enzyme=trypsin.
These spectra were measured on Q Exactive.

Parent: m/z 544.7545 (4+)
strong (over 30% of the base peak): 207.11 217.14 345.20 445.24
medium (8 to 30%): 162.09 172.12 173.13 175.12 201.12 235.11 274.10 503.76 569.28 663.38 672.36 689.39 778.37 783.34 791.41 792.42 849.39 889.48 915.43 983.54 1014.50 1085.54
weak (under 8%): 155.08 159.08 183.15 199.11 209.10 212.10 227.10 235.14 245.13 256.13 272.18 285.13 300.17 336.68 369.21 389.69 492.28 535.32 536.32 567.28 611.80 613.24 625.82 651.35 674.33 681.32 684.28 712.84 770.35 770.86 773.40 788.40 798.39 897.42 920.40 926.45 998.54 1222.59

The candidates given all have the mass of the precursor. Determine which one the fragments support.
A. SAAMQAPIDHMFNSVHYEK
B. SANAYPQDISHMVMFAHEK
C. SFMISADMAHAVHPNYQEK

Answer: C, SFMISADMAHAVHPNYQEK.

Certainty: 99%
What each peak is:
207.11: a2+
235.11: b2+
274.10: int(SAD)
389.69: y6++
567.28: y4+
611.80: y10++
681.32: y5+
712.84: y12++
770.35: y13++
770.86: y13++ isotope
778.37: y6+
849.39: y15++
897.42: y7-H2O+
915.43: y7+
1014.50: y8+
1085.54: y9+
1222.59: y10+
Probably mixed in: LSPEQFQLK (2+), giving b2+ 201.12, y4+ 535.32, y5+ 663.38, y6+ 792.42, y7+ 889.48